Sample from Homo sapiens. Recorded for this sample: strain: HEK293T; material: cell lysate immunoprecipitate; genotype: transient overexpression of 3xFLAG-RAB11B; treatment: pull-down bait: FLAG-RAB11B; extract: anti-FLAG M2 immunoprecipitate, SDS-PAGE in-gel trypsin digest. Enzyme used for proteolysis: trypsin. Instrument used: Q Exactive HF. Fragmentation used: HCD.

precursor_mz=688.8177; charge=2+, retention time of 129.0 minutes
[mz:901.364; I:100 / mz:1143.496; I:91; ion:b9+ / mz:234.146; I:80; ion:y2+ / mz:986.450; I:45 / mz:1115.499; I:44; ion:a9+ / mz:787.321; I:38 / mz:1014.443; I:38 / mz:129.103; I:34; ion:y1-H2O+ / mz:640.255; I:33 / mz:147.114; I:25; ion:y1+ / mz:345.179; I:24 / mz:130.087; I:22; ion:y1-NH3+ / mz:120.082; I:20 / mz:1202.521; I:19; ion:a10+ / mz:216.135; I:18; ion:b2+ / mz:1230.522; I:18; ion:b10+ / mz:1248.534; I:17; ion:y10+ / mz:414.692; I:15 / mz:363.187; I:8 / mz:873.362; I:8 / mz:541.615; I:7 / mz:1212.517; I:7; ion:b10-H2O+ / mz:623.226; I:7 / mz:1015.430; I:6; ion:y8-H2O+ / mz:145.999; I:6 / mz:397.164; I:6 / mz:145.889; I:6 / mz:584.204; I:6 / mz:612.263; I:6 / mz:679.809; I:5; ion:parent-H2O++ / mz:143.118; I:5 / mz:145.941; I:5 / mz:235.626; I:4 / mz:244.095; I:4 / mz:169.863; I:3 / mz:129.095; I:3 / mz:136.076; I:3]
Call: KSQDM(ox)HDERSK - high, 85%
Mods: oxidation on M5; Precursor mass error: +4.2 ppm; Intensity explained: 49%; Bonds covered: 4 of 10; Organism: Homo sapiens; Measured neutral mass: 1375.621 Da; Stretches of unproven order: Q3-R9